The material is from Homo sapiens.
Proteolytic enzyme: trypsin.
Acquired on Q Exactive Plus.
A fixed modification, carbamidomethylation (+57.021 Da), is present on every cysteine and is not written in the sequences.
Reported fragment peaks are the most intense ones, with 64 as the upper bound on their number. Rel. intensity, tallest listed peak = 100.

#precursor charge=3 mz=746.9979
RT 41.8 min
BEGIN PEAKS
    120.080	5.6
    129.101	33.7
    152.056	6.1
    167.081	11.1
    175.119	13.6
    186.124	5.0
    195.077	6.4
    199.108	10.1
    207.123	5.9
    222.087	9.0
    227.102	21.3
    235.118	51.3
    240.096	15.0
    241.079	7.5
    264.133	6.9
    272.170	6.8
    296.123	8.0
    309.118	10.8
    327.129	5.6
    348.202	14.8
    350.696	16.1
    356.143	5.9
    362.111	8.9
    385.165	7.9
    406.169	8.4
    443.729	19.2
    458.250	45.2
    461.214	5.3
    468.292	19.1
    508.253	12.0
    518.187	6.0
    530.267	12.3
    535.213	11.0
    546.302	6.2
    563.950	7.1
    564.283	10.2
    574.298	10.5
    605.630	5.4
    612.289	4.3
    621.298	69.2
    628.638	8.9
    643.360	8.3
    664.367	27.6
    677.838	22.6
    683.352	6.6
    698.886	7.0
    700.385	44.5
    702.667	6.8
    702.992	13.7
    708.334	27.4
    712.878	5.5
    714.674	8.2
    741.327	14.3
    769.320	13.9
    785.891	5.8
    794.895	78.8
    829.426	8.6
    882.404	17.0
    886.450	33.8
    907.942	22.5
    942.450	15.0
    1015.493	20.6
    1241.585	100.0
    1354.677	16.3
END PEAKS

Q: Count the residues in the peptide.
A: 19 residues in total.

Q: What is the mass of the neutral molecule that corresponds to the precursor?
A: With 1.00728 as the proton mass, (m/z − 1.00728) × 3 = 2237.972 Da.

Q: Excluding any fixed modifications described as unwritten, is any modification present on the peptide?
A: Yes. To report: phosphorylation on S3.

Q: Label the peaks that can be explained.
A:
y1	175.119
y3	458.250
y5	643.360
y6	700.385
y6++	350.696
y7	829.426
y8	886.450
y8++	443.729
y9	1015.493
y9++	508.253
y11	1241.585
y11++	621.298
y12	1354.677
y12++	677.838
y14++	794.895
y16++	907.942
y16+++	605.630
y11-H2O++	612.289
y14-H2O++	785.891
y17-H3PO4++	942.450
b2-H2O	240.096
b2-NH3	241.079
b3-H3PO4	327.129
p-NH3+++	741.327
int(GK)	186.124
int(PE-CO)	199.108
int(PH-CO)	207.123
int(PE)	227.102
int(PH)	235.118
int(PHL)	348.202
int(PEE)	356.143
int(PEPH)	461.214
int(PEPHL)	574.298

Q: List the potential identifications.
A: EQS(+79.97)PEPHLPEEGEGGKPWR, near certain